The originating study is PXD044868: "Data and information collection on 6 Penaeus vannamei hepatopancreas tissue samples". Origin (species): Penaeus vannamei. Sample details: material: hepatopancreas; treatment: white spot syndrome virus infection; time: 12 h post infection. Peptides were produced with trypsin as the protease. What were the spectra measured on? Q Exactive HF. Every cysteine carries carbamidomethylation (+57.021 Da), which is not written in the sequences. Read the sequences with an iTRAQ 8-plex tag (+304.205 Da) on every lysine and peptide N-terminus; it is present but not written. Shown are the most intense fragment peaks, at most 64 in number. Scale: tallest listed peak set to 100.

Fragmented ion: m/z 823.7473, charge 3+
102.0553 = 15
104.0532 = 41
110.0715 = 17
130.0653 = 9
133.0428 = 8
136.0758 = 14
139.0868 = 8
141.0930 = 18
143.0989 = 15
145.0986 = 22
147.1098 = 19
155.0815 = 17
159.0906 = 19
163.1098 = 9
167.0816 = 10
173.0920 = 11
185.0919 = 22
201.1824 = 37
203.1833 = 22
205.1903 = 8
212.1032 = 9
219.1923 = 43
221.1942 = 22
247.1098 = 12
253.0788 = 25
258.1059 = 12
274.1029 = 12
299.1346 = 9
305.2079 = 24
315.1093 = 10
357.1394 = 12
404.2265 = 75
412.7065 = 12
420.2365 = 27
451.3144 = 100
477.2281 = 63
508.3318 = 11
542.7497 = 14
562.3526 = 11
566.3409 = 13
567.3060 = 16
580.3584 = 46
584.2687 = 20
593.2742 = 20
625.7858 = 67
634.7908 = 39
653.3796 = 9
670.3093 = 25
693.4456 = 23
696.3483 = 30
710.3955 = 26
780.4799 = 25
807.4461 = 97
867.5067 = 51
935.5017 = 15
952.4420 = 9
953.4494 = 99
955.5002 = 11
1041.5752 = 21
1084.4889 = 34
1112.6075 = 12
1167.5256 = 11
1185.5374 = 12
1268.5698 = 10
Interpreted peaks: 102.0553 = E immonium | 104.0532 = M immonium | 420.2365 = b1 | 451.3144 = y1 | 562.3526 = y2-H2O | 567.3060 = b2 | 580.3584 = y2 | 693.4456 = y3 | 696.3483 = b3 | 780.4799 = y4 | 867.5067 = y5 | 953.4494 = b5 | 1041.5752 = y7 | 1084.4889 = b6 | 1112.6075 = y8 | 1167.5256 = b7-H2O | 1185.5374 = b7 | 1268.5698 = b8-H2O
Best hit: DFEQEMTTAASSSSLEK
Confidence in the match: near certain, 99%
Modifications: only the fixed ones; Calculated monoisotopic mass: 2468.2202 Da; Error: -0.1 ppm; Explained intensity: 37%; Cleavages seen: 13 of 16; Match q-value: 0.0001; Residues the ladder does not order: Q4-E5, T8-A9